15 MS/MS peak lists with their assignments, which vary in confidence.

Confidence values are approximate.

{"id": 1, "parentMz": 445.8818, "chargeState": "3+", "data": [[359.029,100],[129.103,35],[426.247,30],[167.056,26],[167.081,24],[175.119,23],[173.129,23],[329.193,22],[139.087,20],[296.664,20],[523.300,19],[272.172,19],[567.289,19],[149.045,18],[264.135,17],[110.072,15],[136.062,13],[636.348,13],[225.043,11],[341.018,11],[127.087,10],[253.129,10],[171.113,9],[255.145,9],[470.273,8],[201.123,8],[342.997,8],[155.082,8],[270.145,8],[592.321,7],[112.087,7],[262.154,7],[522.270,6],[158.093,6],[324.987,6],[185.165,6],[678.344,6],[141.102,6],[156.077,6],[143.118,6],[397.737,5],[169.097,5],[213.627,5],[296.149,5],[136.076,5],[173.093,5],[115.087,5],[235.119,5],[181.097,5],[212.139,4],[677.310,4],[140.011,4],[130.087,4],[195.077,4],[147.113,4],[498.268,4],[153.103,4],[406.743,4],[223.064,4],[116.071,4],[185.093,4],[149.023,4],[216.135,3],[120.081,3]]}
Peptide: SKLDSAPS[Phospho]PTPR
Assignment confidence: fairly high, 85%
Calculated mass: 1334.6231 Da
Mass error: +0.3 ppm
Matched intensity: 12%
Neutral mass: 1334.624 Da
Residues the ladder does not order: S1-K2, L3-S8, P9-T10
Annotation:
175.119 y1
272.172 y2
636.348 y6-H3PO4
255.145 y2-NH3
470.273 y4
112.087 immonium R-NH3
158.093 y1-NH3
216.135 b2

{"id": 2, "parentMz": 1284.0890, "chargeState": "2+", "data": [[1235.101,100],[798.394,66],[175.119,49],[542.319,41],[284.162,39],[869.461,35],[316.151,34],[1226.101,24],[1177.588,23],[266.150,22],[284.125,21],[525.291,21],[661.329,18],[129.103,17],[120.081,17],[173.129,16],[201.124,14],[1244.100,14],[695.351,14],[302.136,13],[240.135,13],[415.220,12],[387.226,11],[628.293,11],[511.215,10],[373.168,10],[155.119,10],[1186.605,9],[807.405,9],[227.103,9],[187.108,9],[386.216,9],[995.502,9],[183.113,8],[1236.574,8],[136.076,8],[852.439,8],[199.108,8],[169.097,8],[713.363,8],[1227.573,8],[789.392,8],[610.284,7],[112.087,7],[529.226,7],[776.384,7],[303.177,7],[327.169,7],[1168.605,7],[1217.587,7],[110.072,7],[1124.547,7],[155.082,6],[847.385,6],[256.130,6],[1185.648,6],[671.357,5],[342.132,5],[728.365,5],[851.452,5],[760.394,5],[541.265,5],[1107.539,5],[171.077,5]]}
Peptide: DSVASSVLDTLQEEGS[Phospho]PTEPNRR
Assignment confidence: fairly high, 90%
Calculated mass: 2566.1548 Da
Mass error: +3.4 ppm
Matched intensity: 56%
Neutral mass: 2566.163 Da
Residues the ladder does not order: D1-V3, S5-D9, T10-S16, P17-T18, P20-R22
Annotation:
1235.101 precursor-H3PO4 2+
798.394 y14-H3PO4 2+
175.119 y1
542.319 y4
869.461 y7
1177.588 y22-H3PO4 2+
284.125 b3-H2O
525.291 y4-NH3
695.351 internal PTEPNR
302.136 b3
415.220 internal SVLD
387.226 internal SSVL
628.293 b7-H2O
373.168 b4
227.103 internal EP
187.108 internal SV
995.502 y9-H3PO4
852.439 y7-NH3
199.108 internal PT
169.097 internal SV-H2O
112.087 immonium R-NH3
529.226 b6-H2O
1217.587 y22-H2O 2+
1124.547 y10-H3PO4
847.385 y14 2+
671.357 y5
851.452 y7-H2O

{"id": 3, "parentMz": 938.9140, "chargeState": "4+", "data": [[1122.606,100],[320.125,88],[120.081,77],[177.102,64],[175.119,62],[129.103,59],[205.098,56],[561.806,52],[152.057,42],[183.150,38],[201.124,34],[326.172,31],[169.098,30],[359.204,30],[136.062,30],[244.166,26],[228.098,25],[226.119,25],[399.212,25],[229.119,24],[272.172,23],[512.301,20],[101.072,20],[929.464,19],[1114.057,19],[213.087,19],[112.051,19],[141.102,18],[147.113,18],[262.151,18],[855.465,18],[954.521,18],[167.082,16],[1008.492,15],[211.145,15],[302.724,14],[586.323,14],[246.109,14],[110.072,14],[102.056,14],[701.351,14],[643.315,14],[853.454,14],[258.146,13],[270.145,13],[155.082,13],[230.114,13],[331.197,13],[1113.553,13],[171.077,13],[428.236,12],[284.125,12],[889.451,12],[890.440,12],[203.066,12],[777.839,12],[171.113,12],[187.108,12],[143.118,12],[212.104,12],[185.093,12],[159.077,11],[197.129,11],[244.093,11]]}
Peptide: KTQVEDLDNS[Phospho]SDDESDIEAGDSSLPAGSQAVIHSR
Assignment confidence: very low, 30%
Alternatives: KTQVEDLDNSS[Phospho]DDESDIEAGDSSLPAGSQAVIHSR, very low, 30%; KTQVEDLDNSSDDES[Phospho]DIEAGDSSLPAGSQAVIHSR, very low, 15%; KTQVEDLDNSSDDESDIEAGDS[Phospho]SLPAGSQAVIHSR, very low, 10%
Neutral mass: 3751.627 Da
Annotation (first sequence):
1122.606 y11
175.119 y1
561.806 y11 2+
226.119 internal PAG
399.212 y3
512.301 y4
101.072 immonium Q
929.464 b8
1114.057 y22 2+ iso1
262.151 y2
954.521 y9
586.323 b5
110.072 immonium H
102.056 immonium E
701.351 b6
1113.553 y22 2+
244.093 internal AGD

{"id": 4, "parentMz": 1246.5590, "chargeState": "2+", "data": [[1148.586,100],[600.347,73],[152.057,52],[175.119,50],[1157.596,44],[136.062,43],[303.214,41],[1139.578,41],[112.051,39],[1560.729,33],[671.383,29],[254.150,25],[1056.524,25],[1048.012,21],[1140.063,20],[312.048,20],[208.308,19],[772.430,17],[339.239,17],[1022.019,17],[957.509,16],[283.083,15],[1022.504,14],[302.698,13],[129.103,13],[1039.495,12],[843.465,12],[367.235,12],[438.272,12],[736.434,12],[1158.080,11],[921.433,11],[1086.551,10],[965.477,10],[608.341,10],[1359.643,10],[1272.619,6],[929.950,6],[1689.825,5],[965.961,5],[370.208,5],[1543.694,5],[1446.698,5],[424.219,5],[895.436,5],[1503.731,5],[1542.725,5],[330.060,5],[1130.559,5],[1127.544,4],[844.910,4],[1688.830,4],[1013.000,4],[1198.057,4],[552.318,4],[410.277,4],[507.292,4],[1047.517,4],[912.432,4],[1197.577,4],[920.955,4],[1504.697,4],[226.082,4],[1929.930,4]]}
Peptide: ALS[Phospho]LAS[Phospho]TKGGSSDAENATAPAEKR
Assignment confidence: high, 98%
Calculated mass: 2491.0993 Da
Mass error: +1.7 ppm
Matched intensity: 48%
Neutral mass: 2491.103 Da
Residues the ladder does not order: A1-S6, P20-E22
Annotation:
600.347 y5
175.119 y1
1157.596 y11
303.214 y2
1139.578 y11-H2O
1560.729 y16
671.383 y6
254.150 b3-H3PO4
772.430 y7
1022.019 y21-H3PO4 2+
957.509 y9
843.465 y8
367.235 b4-H3PO4
438.272 b5-H3PO4
1086.551 y10
965.477 y20-H3PO4 2+
1359.643 y13
1272.619 y12
929.950 y19-H3PO4 2+
1689.825 y17 iso1
1543.694 y16-NH3
1446.698 y14
895.436 y18 2+
1542.725 y16-H2O
844.910 y17 2+
1688.830 y17
1197.577 precursor-H3PO4 2+
1929.930 y20-H3PO4

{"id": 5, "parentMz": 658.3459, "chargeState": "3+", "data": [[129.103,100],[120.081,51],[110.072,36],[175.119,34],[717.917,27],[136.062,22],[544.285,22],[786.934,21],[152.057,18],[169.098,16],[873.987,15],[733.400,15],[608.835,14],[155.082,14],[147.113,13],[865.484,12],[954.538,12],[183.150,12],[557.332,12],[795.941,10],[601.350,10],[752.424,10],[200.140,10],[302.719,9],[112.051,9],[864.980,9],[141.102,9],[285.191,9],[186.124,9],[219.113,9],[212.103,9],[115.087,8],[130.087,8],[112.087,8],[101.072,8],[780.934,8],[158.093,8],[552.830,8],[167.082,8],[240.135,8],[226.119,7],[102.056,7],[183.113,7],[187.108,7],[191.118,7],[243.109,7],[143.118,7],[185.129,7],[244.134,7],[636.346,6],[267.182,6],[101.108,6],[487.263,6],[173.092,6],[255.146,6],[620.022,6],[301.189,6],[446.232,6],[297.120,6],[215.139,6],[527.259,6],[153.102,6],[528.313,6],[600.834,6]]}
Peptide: KGVSS[Phospho]PVRQPSLLGPGSAR
Assignment confidence: fairly high, 95%
Calculated mass: 1972.0255 Da
Mass error: -4.9 ppm
Matched intensity: 28%
Neutral mass: 1972.016 Da
Residues the ladder does not order: K1-G2, S4-S5, P6-Q9, P10-L13, P15-A18
Annotation:
175.119 y1
717.917 y14 2+
544.285 y6
169.098 b2-NH3
873.987 y18-H3PO4 2+
954.538 y10
795.941 y16-H3PO4 2+
752.424 y15-H3PO4 2+
285.191 b3
186.124 b2
212.103 internal GPG
112.087 immonium R-NH3
101.072 immonium Q
158.093 y1-NH3
244.134 y5 2+
267.182 b3-H2O
101.108 a1
487.263 y5
527.259 y6-NH3

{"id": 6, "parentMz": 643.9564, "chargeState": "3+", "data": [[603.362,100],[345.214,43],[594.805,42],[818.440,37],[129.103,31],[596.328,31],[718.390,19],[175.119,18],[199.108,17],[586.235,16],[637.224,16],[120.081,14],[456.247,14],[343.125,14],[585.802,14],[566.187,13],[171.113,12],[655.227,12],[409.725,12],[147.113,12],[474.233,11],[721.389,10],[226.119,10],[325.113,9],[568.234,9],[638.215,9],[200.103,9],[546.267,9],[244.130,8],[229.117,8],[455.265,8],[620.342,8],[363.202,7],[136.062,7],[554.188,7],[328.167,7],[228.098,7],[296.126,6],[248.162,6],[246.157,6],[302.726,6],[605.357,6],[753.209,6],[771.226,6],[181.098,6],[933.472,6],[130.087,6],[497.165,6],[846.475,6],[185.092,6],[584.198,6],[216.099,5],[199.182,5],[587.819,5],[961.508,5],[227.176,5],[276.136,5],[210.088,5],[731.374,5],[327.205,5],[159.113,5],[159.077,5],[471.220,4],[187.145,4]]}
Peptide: ASS[Phospho]DDNTILDPTFQPTK
Assignment confidence: medium, 75%
Alternatives: ASSDDNT[Phospho]ILDPTFQPTK, very low, 15%; AS[Phospho]SDDNTILDPTFQPTK, very low, 10%
Neutral mass: 1928.847 Da
Annotation (first sequence):
345.214 y3
818.440 y7
129.103 y1-H2O
120.081 immonium F
456.247 y4-NH3
343.125 b4-H3PO4
409.725 y7 2+
147.113 y1
474.233 internal PTFQ
721.389 y6
455.265 y4-H2O
620.342 y5
228.098 b3-H3PO4
248.162 y2
753.209 b7-H2O
771.226 b7
933.472 y8
130.087 y1-NH3
327.205 y3-H2O
159.077 b2

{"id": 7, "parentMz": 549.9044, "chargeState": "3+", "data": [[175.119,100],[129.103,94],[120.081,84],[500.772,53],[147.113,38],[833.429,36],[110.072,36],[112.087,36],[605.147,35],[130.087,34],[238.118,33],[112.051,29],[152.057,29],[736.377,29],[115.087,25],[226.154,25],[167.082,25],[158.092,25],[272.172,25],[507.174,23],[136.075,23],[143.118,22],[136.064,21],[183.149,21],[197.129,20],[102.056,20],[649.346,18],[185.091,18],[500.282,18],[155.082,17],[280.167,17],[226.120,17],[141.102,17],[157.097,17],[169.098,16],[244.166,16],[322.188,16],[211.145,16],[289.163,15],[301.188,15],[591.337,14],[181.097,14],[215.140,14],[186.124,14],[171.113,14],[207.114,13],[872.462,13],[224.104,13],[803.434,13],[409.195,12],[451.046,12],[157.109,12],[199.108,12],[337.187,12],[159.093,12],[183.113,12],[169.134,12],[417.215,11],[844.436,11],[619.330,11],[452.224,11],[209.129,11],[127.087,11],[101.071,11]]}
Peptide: RS[Phospho]S[Phospho]GGPLPSFNVGGR
Assignment confidence: fairly high, 90%
Calculated mass: 1646.6967 Da
Mass error: -3.3 ppm
Matched intensity: 29%
Neutral mass: 1646.691 Da
Residues the ladder does not order: R1-G5, P6-L7, F10-V12
Annotation:
175.119 y1
120.081 immonium F
833.429 y8
112.087 immonium R-NH3
605.147 b5
736.377 y7
158.092 y1-NH3
507.174 b5-H3PO4
649.346 y6
289.163 y3
157.109 y1-H2O
417.215 y8 2+

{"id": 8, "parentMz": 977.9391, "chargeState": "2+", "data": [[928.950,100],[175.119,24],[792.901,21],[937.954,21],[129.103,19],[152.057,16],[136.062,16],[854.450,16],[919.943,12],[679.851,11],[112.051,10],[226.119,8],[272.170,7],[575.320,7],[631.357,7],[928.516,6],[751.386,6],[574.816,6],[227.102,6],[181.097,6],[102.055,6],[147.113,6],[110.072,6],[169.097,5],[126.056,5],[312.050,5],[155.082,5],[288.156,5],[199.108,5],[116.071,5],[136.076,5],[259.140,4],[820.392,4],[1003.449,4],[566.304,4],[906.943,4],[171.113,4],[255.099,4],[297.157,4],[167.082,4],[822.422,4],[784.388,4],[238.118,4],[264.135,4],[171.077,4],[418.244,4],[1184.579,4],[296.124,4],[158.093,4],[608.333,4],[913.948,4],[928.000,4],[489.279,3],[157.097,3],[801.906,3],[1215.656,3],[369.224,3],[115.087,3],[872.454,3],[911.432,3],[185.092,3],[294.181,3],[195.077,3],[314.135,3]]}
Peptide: [Acetyl]-TEPESFNRPGS[Phospho]AAAAATR
Assignment confidence: fairly high, 90%
Calculated mass: 1953.8582 Da
Mass error: +2.8 ppm
Matched intensity: 47%
Neutral mass: 1953.864 Da
Residues the ladder does not order: T1-R8, P9-S11, A15-T17
Annotation:
928.950 precursor-H3PO4 2+
175.119 y1
792.901 y16-H3PO4 2+
854.450 y10-H3PO4
679.851 y14-H3PO4 2+
631.357 y7
227.102 internal EP
102.055 immonium E
155.082 internal PG
199.108 internal EP-CO
116.071 a1
259.140 y2-NH3
1003.449 b8
255.099 b2-H2O
418.244 y4
296.124 internal PES-H2O
158.093 y1-NH3
489.279 y5
314.135 internal PES

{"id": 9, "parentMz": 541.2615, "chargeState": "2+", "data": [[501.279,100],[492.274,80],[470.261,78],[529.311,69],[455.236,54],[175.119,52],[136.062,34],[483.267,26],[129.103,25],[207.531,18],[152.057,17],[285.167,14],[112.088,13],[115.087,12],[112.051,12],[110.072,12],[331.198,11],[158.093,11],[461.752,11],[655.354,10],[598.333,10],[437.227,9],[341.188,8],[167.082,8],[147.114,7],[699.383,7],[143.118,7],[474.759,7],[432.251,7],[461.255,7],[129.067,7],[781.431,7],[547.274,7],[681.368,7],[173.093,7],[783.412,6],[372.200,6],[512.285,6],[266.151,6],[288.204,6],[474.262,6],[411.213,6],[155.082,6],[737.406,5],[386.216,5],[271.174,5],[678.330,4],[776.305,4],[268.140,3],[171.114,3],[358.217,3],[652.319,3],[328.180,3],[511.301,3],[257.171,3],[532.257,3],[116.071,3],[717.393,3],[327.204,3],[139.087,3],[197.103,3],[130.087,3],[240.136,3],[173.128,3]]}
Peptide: AGRTS[Phospho]PGSIR
Assignment confidence: high, 99%
Calculated mass: 1080.5077 Da
Mass error: +0.7 ppm
Matched intensity: 41%
Neutral mass: 1080.508 Da
Residues the ladder does not order: A1-G2, G7-S8
Annotation:
492.274 precursor-H3PO4 2+
529.311 y5
455.236 b5-H3PO4
175.119 y1
285.167 b3
112.088 immonium R-NH3
158.093 y1-NH3
598.333 y6-H3PO4
699.383 y7-H3PO4
432.251 y4
129.067 b2
512.285 y5-NH3
288.204 y2
386.216 b4
271.174 y2-NH3
776.305 b8-H2O
268.140 b3-NH3
511.301 y5-H2O
257.171 a3
532.257 precursor-H2O 2+

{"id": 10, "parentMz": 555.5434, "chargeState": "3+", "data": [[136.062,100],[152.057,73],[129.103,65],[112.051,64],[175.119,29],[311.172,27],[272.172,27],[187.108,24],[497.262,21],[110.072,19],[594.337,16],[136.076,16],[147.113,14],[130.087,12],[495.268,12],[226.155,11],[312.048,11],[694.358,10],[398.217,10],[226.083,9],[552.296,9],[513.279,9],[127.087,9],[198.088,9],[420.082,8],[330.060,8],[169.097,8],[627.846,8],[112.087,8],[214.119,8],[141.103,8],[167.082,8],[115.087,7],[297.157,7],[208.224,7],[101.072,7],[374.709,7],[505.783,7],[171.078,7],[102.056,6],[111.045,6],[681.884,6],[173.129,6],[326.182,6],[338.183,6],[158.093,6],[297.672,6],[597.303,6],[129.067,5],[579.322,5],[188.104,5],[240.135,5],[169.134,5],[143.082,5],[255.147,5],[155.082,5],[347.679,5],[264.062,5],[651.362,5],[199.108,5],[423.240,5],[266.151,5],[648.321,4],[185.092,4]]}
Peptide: RESMTAGS[Phospho]DGPGS[Phospho]PR
Assignment confidence: low, 45%
Alternatives: RESMT[Phospho]AGSDGPGS[Phospho]PR, very low, 20%; RESMT[Phospho]AGS[Phospho]DGPGSPR, very low, 10%; RES[Phospho]MTAGSDGPGS[Phospho]PR, very low, 5%
Neutral mass: 1663.608 Da
Annotation (first sequence):
175.119 y1
272.172 y2
495.268 y5-H3PO4
398.217 y4-H3PO4
552.296 y6-H3PO4
112.087 immonium R-NH3
102.056 immonium E
158.093 y1-NH3
255.147 y2-NH3

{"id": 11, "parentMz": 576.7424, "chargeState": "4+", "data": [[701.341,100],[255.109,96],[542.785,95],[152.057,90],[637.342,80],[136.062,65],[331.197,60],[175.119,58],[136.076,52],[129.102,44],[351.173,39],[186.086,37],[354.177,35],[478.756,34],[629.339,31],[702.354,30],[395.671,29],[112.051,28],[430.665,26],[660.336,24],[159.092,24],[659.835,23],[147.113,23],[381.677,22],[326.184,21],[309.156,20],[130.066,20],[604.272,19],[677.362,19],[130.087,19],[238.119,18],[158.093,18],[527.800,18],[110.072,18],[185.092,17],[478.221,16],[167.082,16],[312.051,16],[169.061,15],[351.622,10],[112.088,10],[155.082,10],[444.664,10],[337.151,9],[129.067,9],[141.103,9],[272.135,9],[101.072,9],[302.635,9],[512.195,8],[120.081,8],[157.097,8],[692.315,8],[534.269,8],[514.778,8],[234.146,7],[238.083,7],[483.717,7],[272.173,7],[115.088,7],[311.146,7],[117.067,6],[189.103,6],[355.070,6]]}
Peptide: RDS[Phospho]HGS[Phospho]WYAGAGGGRPSGAAAR
Assignment confidence: fairly high, 90%
Calculated mass: 2302.9383 Da
Mass error: +1.0 ppm
Matched intensity: 35%
Neutral mass: 2302.940 Da
Residues the ladder does not order: R1-D2, S3-W7, Y8-A9, G10-A11, G12-R15, P16-A21
Annotation:
255.109 b2-NH3
542.785 y13 2+
175.119 y1
136.076 immonium Y
186.086 internal GAG
478.756 y11 2+
629.339 y7
660.336 y15 2+ iso1
159.092 immonium W
659.835 y15 2+
158.093 y1-NH3
110.072 immonium H
478.221 b4-H3PO4
351.622 b6-H3PO4 2+
112.088 immonium R-NH3
444.664 b7-H3PO4 2+
272.135 b2
534.269 y13-NH3 2+

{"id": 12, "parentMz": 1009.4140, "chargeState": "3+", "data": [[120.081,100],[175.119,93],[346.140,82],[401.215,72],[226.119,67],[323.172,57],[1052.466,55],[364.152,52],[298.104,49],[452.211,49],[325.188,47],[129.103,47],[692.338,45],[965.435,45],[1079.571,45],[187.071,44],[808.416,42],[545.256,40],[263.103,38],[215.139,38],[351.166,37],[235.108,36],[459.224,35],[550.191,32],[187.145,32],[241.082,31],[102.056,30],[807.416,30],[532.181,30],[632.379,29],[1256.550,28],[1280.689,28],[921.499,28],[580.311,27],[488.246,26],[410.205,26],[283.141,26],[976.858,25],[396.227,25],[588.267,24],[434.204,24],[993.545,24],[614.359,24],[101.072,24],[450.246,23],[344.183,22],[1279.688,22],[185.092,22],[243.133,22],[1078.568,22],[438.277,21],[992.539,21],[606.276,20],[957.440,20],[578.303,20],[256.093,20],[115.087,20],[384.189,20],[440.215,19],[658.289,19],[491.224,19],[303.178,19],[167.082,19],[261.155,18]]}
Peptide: ALS[Phospho]GESMLDAVEGEDGEGFSGSEFGSPER
Assignment confidence: low, 60%
Alternatives: ALSGES[Phospho]MLDAVEGEDGEGFSGSEFGSPER, very low, 30%
Neutral mass: 3025.220 Da
Annotation (first sequence):
120.081 immonium F
175.119 y1
346.140 internal SEF-H2O
401.215 y3
1052.466 y10
364.152 internal SEF
692.338 y6
965.435 y9
102.056 immonium E
1256.550 y12
488.246 y4
957.440 b10-H3PO4
384.189 y3-NH3
440.215 b5-H3PO4
658.289 b7-H3PO4

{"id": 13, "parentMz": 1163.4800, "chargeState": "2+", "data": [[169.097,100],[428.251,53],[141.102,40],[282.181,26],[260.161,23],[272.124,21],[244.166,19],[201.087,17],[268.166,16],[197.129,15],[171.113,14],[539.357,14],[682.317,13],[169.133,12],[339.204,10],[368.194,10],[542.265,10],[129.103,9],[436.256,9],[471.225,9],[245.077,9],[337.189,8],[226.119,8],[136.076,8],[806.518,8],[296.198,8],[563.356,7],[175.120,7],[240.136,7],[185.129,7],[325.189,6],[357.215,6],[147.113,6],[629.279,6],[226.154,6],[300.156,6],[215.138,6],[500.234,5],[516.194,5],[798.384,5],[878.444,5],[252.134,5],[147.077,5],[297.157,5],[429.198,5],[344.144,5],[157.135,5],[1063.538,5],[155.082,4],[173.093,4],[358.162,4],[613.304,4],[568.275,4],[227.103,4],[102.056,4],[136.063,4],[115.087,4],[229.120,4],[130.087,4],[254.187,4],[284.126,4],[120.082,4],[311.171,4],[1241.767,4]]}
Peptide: AEAIDEVETLES[Phospho]DDDGEPALGA
Assignment confidence: low, 60%
Alternatives: AEAIDEVET[Phospho]LESDDDGEPALGA, very low, 30%
Neutral mass: 2324.945 Da
Annotation (first sequence):
428.251 y5
260.161 y3
272.124 b3
201.087 b2
629.279 b6
500.234 b5
147.077 y2
173.093 a2
102.056 immonium E

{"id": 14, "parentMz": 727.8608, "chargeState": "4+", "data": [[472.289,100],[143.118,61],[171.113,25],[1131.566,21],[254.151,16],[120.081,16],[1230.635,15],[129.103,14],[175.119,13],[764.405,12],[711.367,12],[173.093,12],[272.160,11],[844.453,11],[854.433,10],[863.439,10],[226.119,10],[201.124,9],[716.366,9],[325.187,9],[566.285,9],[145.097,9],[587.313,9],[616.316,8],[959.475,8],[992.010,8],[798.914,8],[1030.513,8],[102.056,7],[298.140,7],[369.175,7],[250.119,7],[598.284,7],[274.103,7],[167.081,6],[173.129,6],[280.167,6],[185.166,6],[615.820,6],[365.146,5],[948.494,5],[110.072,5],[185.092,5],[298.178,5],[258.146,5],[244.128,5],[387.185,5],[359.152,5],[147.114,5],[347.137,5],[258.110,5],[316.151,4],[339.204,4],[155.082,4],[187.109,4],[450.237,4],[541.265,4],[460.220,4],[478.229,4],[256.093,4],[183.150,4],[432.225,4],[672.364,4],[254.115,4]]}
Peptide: GLTAADSLVSGLES[Phospho]PSIVTADKEDPLSR
Assignment confidence: high, 99%
Calculated mass: 2907.4114 Da
Mass error: +0.9 ppm
Matched intensity: 80%
Neutral mass: 2907.414 Da
Residues the ladder does not order: G1-L2, A4-S14, P15-S16, P25-S27
Annotation:
472.289 y4
143.118 a2
171.113 b2
1131.566 y10
254.151 b3-H2O
1230.635 y11
175.119 y1
764.405 y14 2+
711.367 b8-H2O
173.093 internal TA
272.160 b3
844.453 y7
863.439 y16-H3PO4 2+
201.124 internal SL
716.366 y6
325.187 b4-H2O
566.285 y10 2+
145.097 internal TA-CO
587.313 y5
616.316 y11 2+ iso1
959.475 y8
992.010 y19-H3PO4 2+
798.914 y15-H3PO4 2+
1030.513 y9
102.056 immonium E
298.140 internal DSL-H2O
598.284 b7-H2O
274.103 internal ADS
167.081 internal PS-H2O
173.129 internal SL-CO
280.167 internal PSI-H2O
615.820 y11 2+
948.494 y18-H3PO4 2+
185.092 internal PS
298.178 internal PSI
258.146 internal KE
244.128 internal DK
387.185 internal ADSL
258.110 internal AAD
316.151 internal DSL
155.082 internal TA-H2O
187.109 internal VS
256.093 internal ADS-H2O
672.364 y12 2+

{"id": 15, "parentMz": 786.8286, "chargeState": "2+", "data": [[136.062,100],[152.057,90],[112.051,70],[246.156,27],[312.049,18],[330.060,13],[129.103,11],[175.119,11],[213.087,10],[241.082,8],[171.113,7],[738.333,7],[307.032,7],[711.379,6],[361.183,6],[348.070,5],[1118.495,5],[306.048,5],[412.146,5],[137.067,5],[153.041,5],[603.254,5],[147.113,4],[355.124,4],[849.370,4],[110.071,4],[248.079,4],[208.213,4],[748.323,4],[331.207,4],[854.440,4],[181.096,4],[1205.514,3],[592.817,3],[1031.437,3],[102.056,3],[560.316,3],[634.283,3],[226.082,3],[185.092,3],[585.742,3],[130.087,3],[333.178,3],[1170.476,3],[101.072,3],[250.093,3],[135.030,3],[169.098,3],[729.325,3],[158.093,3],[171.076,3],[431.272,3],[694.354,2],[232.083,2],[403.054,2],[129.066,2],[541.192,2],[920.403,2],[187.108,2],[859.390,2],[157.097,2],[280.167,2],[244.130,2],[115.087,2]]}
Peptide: LGVSSGDDS[Phospho]DEKQR
Assignment confidence: medium, 65%
Alternatives: LGVSS[Phospho]GDDSDEKQR, very low, 10%; LGVS[Phospho]SGDDSDEKQR, very low, 10%
Neutral mass: 1571.643 Da
Annotation (first sequence):
175.119 y1
171.113 b2
603.254 y11-H3PO4 2+
1205.514 y11-H3PO4
1031.437 y9-H3PO4
102.056 immonium E
560.316 y4
101.072 immonium Q
158.093 y1-NH3
431.272 y3
859.390 y7-H3PO4

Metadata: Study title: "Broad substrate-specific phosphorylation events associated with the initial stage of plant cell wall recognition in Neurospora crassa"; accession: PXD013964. Taxon: Neurospora crassa. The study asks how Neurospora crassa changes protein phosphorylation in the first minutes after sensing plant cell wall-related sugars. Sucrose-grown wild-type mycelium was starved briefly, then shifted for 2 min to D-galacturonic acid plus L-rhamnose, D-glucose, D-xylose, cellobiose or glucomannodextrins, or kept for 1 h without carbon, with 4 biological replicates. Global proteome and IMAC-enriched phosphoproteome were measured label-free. The proteins had been digested by trypsin. Tandem mass spectra were obtained on Q Exactive.